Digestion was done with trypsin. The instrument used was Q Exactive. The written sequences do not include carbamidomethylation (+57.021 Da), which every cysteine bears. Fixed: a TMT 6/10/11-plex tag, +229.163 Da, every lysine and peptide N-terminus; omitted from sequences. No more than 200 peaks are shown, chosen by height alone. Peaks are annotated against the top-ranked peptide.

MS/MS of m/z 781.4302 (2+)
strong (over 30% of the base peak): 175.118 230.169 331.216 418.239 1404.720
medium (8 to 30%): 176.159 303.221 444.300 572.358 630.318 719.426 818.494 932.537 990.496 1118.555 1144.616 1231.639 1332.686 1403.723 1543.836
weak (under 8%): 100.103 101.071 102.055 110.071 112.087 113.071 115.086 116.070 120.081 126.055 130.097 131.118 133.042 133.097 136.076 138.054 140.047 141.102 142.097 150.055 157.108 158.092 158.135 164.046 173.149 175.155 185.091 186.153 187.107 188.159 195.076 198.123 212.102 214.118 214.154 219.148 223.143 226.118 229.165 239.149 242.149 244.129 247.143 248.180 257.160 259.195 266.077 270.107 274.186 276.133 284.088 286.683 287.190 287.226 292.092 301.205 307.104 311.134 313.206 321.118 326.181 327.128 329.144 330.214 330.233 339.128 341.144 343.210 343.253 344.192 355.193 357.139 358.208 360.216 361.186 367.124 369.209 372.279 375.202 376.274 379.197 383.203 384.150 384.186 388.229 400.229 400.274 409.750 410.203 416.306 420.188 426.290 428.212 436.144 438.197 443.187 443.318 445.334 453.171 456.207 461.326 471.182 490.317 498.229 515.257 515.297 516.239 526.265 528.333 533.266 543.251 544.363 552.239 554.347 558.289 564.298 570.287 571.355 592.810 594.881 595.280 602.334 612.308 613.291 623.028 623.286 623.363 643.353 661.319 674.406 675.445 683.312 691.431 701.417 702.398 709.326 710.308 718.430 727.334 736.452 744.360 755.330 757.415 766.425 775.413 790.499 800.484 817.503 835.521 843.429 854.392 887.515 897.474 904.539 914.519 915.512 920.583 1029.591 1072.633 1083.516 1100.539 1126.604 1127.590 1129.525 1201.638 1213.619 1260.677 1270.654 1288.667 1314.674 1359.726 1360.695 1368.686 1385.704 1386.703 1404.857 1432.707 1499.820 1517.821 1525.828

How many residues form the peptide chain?
A total of 12 residues.

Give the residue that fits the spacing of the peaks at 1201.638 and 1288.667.
Measured gap 87.029 versus residue mass 87.032: a match to serine (S).

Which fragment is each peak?
101.07: imm Q; 112.09: imm R-NH3; 120.08: imm F; 157.11: y(1)-H2O; 158.09: y(1)-NH3; 175.12: y(1); 187.11: SV internal; 212.10: NP internal; 214.12: VN internal; 214.15: IQ-CO internal; 219.15: FV-CO internal; 226.12: GSV-H2O internal; 230.17: intact tag; 242.15: IQ internal; 244.13: GSV internal; 247.14: FV internal; 257.16: y(2)-NH3; 270.11: PDG internal; 274.19: y(2); 276.13: QF internal; 303.22: a(1); 327.13: NPD internal; 331.22: b(1); 343.21: y(3)-H2O; 344.19: y(3)-NH3; 357.14: PDGS internal; 361.19: FVN internal; 375.20: QFV internal; 384.15: NPDG internal; 400.23: y(4)-H2O; 416.31: a(2); 418.24: y(4); 426.29: b(2)-H2O; 444.30: b(2); 456.21: PDGSV internal; 515.26: y(5)-H2O; 516.24: y(5)-NH3; 533.27: y(5); 544.36: a(3); 554.35: b(3)-H2O; 572.36: b(3); 612.31: y(6)-H2O; 613.29: y(6)-NH3; 630.32: y(6); 691.43: a(4); 701.42: b(4)-H2O; 702.40: b(4)-NH3; 719.43: b(4); 727.33: y(7)-NH3; 744.36: y(7); 790.50: a(5); 800.48: b(5)-H2O; 818.49: b(5); 843.43: y(8); 904.54: a(6); 914.52: b(6)-H2O; 915.51: b(6)-NH3; 932.54: b(6); 990.50: y(9); 1029.59: b(7); 1100.54: y(10)-H2O; 1118.56: y(10); 1126.60: b(8)-H2O; 1127.59: b(8)-NH3; 1144.62: b(8); 1201.64: b(9); 1213.62: y(11)-H2O; 1231.64: y(11); 1260.68: a(10); 1270.65: b(10)-H2O; 1288.67: b(10)

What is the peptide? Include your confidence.
TIQFVNPDGSVR
Chance of being right: 0.99

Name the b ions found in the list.
b1, b2, b3, b4, b5, b6, b7, b8, b9 and b10.

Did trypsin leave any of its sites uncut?
Count: 0.

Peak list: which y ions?
y1, y2, y4, y5, y6, y7, y8, y9, y10 and y11.

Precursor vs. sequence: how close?
-0.3 ppm, based on a calculated m/z of 781.4304.